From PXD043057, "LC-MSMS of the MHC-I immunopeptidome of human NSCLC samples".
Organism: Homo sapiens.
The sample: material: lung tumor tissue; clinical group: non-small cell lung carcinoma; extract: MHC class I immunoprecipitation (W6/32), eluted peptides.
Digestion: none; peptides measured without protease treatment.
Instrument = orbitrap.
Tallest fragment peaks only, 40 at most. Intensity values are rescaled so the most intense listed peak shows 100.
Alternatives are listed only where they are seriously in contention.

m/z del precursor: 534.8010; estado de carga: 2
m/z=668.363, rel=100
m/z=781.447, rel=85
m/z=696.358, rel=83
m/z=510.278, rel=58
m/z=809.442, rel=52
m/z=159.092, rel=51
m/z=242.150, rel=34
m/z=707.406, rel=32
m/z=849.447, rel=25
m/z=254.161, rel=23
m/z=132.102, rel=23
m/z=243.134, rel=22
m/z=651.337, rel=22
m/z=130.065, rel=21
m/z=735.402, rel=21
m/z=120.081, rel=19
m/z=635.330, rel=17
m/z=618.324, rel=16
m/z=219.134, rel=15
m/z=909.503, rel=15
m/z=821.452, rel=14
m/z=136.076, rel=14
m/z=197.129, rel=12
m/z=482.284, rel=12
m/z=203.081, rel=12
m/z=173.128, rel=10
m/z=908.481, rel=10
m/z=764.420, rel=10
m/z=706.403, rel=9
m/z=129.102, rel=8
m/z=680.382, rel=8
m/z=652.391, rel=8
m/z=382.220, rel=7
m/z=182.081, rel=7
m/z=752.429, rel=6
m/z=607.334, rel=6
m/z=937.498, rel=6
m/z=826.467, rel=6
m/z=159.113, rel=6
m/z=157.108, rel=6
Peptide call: RPQQWLQL [99%]
Modified residues: none | Chemical formula: C49H77N15O12 | Share of listed intensity explained: 63% | Bonds covered: 6 of 7 | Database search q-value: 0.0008 | Protein match: Dipeptidyl peptidase 9 (DPP9, Q86TI2) | Organism: Homo sapiens | Measured neutral mass: 1067.587 Da | Order not fixed by the main ion series: R1-P2
Fragment ions: 132.102 -> y1 | 159.092 -> imm. W | 242.150 -> y2-H2O | 243.134 -> y2-NH3 | 254.161 -> b2 | 382.220 -> b3 | 482.284 -> a4 | 510.278 -> b4 | 668.363 -> a5 | 696.358 -> b5 | 781.447 -> a6 | 809.442 -> b6 | 909.503 -> a7 | 937.498 -> b7